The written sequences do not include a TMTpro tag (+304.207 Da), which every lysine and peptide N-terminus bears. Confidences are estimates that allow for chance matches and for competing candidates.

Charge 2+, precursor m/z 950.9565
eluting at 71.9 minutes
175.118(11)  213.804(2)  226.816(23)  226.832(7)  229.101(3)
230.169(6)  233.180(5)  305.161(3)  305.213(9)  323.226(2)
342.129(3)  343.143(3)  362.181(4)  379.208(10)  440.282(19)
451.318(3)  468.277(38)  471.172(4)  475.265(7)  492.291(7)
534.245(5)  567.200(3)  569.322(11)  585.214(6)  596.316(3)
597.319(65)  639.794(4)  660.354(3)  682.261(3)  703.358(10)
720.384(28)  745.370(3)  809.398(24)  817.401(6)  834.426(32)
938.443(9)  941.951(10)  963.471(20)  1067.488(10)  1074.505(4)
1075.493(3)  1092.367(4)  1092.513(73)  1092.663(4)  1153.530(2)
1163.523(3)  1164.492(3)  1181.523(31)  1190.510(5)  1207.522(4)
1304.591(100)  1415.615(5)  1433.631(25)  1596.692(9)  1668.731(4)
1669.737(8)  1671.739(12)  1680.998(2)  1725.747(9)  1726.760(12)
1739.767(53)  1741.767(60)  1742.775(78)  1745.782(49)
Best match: YEPDEENPMLGFR, very high
Modifications: only the fixed ones
Formula: C78[13C]7H126N18[15N]2O27S
Calculated monoisotopic mass: 1899.8998 Da
Matched intensity: 61%
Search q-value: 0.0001
Fragment ions:
m/z 175.118: y1
m/z 229.101: int PM
m/z 305.161: y2-NH3
m/z 305.213: tag ion
m/z 342.129: int EPD
m/z 343.143: int NPM
m/z 362.181: y3-NH3
m/z 379.208: y3
m/z 440.282: a1
m/z 468.277: b1
m/z 471.172: int EPDE
m/z 475.265: y4-NH3
m/z 492.291: y4
m/z 569.322: a2
m/z 585.214: int PDEEN
m/z 597.319: b2
m/z 703.358: y6-NH3
m/z 720.384: y6
m/z 809.398: b4
m/z 817.401: y7-NH3
m/z 834.426: y7
m/z 938.443: b5
m/z 941.951: parent-H2O++
m/z 963.471: y8
m/z 1067.488: b6
m/z 1074.505: y9-H2O
m/z 1075.493: y9-NH3
m/z 1092.513: y9
m/z 1153.530: a7
m/z 1163.523: b7-H2O
m/z 1164.492: b7-NH3
m/z 1181.523: b7
m/z 1190.510: y10-NH3
m/z 1304.591: y11
m/z 1415.615: y12-H2O
m/z 1433.631: y12

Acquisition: Enzyme: trypsin. Note that the instrument was Orbitrap Fusion Lumos.